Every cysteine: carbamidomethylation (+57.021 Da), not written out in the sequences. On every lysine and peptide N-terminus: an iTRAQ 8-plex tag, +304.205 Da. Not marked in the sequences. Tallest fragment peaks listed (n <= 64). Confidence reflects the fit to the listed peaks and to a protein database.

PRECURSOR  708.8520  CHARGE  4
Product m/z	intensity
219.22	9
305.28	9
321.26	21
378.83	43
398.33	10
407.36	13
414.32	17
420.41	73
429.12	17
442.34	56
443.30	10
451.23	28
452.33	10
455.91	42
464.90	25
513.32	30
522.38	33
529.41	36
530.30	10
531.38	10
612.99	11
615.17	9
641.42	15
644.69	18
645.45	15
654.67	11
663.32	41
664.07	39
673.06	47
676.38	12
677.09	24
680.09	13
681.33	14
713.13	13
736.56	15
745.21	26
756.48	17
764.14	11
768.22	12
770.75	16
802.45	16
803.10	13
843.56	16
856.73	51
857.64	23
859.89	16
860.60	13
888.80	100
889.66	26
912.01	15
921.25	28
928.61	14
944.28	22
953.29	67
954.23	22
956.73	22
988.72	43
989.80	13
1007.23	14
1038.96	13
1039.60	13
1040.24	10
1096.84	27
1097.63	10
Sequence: HAQDTAEGDDVTYM(+15.99)LEKER
Confidence in the match: 0.99
Formula: C105[13C]14H190N32[15N]2O43S
Calculated mass: 2831.3857 Da
Mass error: -2.4 ppm
Share of listed intensity explained: 45%
Bonds covered: 11 of 18
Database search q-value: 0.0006
Order not fixed by the main ion series: V11-E16, K17-R19
Labelled peaks:
888.80 y12^2
953.29 y13^2
442.34 b1
673.06 b10^2
378.83 b4^2
988.72 y14^2
529.41 b7^2
513.32 b2
1096.84 y16^2
745.21 y9^2
464.90 b6^2
321.26 b3^2
756.48 b4
414.32 a1
802.45 y10^2
859.89 y11^2
641.42 b3
736.56 y3
928.61 b6
1038.96 y15^2
764.14 b12-H2O^2
443.30 b1 iso1

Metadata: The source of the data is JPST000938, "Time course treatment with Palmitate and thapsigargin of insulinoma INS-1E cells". Organism of origin: Rattus rattus. Proteins were subjected to digestion with trypsin. The spectra come from LTQ Orbitrap Velos, and fragmentation was by CID. MS2 resolution: low (0.5 m/z tolerance).